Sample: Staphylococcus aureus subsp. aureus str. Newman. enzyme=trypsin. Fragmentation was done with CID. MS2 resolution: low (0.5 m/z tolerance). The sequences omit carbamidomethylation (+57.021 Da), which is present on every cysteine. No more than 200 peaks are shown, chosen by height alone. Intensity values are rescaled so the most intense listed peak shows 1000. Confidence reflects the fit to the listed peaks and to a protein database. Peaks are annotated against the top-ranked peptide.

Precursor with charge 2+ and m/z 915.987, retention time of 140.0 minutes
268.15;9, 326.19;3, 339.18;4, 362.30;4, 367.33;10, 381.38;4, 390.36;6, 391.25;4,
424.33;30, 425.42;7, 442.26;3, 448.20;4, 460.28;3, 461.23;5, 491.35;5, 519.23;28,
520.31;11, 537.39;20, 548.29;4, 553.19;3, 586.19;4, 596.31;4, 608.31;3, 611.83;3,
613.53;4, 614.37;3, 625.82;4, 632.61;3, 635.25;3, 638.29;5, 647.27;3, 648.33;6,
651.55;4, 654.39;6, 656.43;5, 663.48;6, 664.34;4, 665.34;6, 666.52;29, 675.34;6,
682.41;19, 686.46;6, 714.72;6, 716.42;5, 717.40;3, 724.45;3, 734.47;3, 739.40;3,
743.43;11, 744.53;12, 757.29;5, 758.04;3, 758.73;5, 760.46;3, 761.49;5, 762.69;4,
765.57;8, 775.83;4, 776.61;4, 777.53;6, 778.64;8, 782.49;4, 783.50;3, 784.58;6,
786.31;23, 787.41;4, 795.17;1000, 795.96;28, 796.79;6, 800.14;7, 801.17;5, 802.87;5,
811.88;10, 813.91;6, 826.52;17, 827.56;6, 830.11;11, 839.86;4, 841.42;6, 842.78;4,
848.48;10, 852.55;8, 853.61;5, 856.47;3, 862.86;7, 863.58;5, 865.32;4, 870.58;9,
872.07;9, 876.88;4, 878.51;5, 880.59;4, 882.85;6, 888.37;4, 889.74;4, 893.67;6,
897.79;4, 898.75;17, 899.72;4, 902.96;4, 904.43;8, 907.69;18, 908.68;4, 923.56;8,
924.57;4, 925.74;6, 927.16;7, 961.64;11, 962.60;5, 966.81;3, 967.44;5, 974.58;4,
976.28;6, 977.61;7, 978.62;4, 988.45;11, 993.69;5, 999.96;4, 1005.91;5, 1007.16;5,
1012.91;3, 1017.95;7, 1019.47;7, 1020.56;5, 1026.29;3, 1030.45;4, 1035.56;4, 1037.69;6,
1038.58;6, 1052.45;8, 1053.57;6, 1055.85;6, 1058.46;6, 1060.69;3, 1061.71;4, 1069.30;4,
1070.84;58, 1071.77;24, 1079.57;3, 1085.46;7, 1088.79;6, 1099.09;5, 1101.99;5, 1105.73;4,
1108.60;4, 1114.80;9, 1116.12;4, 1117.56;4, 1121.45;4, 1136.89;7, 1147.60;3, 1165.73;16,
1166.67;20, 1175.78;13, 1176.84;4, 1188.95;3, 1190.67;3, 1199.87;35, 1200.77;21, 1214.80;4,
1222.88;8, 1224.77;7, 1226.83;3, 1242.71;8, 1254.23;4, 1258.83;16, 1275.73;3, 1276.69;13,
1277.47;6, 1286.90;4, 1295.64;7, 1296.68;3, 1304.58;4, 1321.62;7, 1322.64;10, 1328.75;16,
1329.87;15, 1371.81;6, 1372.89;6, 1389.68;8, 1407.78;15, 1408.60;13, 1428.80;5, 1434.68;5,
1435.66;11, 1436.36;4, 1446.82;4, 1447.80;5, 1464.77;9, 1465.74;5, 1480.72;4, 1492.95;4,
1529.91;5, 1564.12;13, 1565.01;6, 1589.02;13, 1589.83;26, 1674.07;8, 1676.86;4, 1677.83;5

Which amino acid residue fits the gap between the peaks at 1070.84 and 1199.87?
The separation is 129.03, consistent with glutamate (E) at residue mass 129.04.

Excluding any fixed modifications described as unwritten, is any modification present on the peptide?
Yes. Modification entry: a heavy SILAC label on K15.

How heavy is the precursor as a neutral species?
Take the m/z, subtract 1.00728, multiply what remains by 2, and you get 1829.959 Da.

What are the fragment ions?
424.33 [y4+]; 425.42 [y4+ 13C]; 666.52 [y6+]; 786.31 [y13-H2O++]; 795.17 [y13++]; 1070.84 [y9+]; 1071.77 [y9+ 13C]; 1199.87 [y10+]; 1200.77 [y10+ 13C]

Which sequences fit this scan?
  EIPYEEYLQEIGVLK(+8) | secure, 99%

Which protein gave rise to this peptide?
ABC transporter ATP-binding protein (NWMN_1303, A0A0H3KCP0), residues 519 to 533.

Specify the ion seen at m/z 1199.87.
What appears at m/z 1199.87 is y10+, namely the last 10 residues (EYLQEIGVLK), charge 1+.

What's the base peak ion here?
m/z: 795.17 | Ion: y13++ | Description: the last 13 residues (PYEEYLQEIGVLK), charge 2+